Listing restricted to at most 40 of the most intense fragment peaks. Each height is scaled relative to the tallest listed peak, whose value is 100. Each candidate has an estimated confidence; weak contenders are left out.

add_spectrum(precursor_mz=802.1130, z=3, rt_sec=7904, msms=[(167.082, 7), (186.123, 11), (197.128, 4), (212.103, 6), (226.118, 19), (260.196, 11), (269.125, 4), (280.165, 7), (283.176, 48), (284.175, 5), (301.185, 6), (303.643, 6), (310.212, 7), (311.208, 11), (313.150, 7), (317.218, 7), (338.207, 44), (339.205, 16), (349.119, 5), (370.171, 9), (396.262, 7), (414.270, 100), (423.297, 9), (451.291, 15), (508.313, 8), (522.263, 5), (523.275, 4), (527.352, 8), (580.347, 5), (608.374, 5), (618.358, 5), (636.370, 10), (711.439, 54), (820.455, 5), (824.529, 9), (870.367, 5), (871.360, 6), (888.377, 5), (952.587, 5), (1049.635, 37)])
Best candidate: QILLGPNTGLSGGM[Oxidation]PGALPSLPGKI (high)
Mods: oxidation on M14
Formula: C107H182N28O32S
Theoretical neutral mass: 2403.3196 Da
Precursor error: -1.0 ppm
Matched intensity: 80%
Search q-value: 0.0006
Protein's organism: Homo sapiens
Precursor neutral mass: 2403.317 Da
Ion assignments:
186.123: internal GK
212.103: internal PN
226.118: internal PGA
260.196: y2
269.125: internal GPN
283.176: internal PGK
313.150: internal PNT
317.218: y3
338.207: b3-17
339.205: internal PGAL
349.119: internal SGGM[Oxidation]
370.171: internal GPNT
396.262: y4-18
414.270: y4
451.291: b4-17
508.313: b5-17
527.352: y5
580.347: internal PSLPGK
711.439: y7
820.455: b8-17
824.529: y8
952.587: y10
1049.635: y11

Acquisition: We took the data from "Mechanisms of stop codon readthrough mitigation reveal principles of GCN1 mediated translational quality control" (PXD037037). The study covers Caenorhabditis elegans and Homo sapiens. The sample was digested using trypsin. MS2 spectra: HCD, acquired on Q Exactive HF.